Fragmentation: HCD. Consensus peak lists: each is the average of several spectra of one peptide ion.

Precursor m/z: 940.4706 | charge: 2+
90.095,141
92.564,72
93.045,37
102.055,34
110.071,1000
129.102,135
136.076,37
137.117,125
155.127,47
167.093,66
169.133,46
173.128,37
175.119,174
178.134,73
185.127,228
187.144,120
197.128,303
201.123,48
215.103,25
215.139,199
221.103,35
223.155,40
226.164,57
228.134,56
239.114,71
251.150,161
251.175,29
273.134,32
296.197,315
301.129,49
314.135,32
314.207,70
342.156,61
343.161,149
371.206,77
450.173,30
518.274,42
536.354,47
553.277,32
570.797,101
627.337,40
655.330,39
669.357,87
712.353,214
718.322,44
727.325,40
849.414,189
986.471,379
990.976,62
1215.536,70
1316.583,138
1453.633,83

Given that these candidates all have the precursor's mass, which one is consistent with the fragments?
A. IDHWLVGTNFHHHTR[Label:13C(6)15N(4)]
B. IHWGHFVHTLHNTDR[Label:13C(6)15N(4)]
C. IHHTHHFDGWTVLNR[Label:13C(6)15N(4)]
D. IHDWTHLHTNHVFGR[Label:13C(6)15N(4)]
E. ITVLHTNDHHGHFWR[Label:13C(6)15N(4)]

E fits best. Series b and y, matched ions: 1 for A, 2 for B, 2 for C, 2 for D and 13 for E.

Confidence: confident, 99%
Peak annotations:
imm. H	110.071
y_7	986.471
b_3-H2O	296.197
b_2-H2O	197.128
y_1	185.127
y_5	712.353
b_2	215.139
y_6	849.414
int. LH	251.150
y_10	1316.583
a_2	187.144
y_11	1453.633
y_2	371.206
int. HT	239.114
y_9	1215.536
b_3	314.207
int. GHF	342.156
int. TV	201.123
y_11-H2O²⁺	718.322
y_3	518.274
int. LH-CO	223.155
y_11²⁺	727.325
y_4	655.330
int. TV-CO	173.128
int. HT-H2O	221.103